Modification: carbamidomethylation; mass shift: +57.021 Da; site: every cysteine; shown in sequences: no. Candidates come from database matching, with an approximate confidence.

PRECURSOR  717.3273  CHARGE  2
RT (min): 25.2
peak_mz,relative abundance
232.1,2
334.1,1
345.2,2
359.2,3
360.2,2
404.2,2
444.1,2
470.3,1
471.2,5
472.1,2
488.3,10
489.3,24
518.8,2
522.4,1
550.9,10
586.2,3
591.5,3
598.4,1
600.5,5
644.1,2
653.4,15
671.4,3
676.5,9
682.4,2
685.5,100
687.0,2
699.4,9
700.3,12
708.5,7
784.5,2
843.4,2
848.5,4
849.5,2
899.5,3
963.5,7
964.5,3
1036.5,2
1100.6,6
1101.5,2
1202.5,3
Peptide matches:
1. M[Oxidation]SVHDQEM[Oxidation]VIGR [0.99]
PTMs: oxidation on M1 and oxidation on M8 | Molecular formula: C57H96N18O21S2 | Mass error: -2.7 ppm | Bond coverage: 7 of 11 | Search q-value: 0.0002 | From protein: Dye-decolorizing peroxidase YfeX (yfeX, P76536) | Protein positions: 186-197 | Residues the ladder does not order: M1-S2, Q6-E7, M8-V9, G11-R12
Annotation: 334.1 -> b3; 345.2 -> y3; 471.2 -> b4; 472.1 -> b4+i; 550.9 -> y9^2; 586.2 -> b5; 591.5 -> y5; 600.5 -> y10^2; 708.5 -> precursor-18^2; 843.4 -> b7; 848.5 -> y7; 849.5 -> y7+i; 963.5 -> y8; 964.5 -> y8+i; 1100.6 -> y9; 1101.5 -> y9+i; 1202.5 -> b10

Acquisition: The sample was prepared from Escherichia coli. Experimental condition: method: C18 nanoLC, Orbitrap Fusion Lumos, positive mode, DDA CID. Cleaved with trypsin. Fragment ions were generated by CID. Fragment tolerance: 0.5 m/z.